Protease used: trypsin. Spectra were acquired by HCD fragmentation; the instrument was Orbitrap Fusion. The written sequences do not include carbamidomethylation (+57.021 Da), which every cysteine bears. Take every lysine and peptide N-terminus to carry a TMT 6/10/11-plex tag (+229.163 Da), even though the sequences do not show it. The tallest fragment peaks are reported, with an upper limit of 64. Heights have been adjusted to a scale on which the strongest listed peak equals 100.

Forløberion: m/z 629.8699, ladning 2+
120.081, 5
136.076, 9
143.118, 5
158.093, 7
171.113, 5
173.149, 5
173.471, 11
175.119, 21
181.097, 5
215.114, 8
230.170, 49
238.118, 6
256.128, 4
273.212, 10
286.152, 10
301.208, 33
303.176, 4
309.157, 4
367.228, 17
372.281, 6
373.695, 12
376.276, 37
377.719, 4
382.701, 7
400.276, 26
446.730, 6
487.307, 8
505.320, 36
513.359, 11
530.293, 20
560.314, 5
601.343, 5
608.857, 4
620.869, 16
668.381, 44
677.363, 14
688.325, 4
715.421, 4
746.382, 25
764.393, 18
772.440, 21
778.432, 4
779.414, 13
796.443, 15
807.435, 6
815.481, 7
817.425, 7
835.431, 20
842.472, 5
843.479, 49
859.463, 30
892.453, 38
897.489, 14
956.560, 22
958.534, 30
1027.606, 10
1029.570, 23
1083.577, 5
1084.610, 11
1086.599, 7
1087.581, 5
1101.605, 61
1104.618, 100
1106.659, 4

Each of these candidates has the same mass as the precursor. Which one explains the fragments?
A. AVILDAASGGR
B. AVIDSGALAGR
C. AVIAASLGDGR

Chosen: B (AVIDSGALAGR). In terms of matched b and y ions, the counts are 10 for A, 16 for B and 10 for C.

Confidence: 99%
Assigned peaks: 158.09 is y1-NH3; 175.12 is y1; 215.11 is y2-NH3; 230.17 is intact tag; 273.21 is a1; 286.15 is y3-NH3; 301.21 is b1; 303.18 is y3; 372.28 is a2; 373.70 is y8^2; 400.28 is b2; 487.31 is y5; 513.36 is b3; 620.87 is precursor-H2O^2; 715.42 is b5; 746.38 is y8; 772.44 is b6; 815.48 is a7; 843.48 is b7; 859.46 is y9; 956.56 is b8; 958.53 is y10; 1027.61 is b9; 1084.61 is b10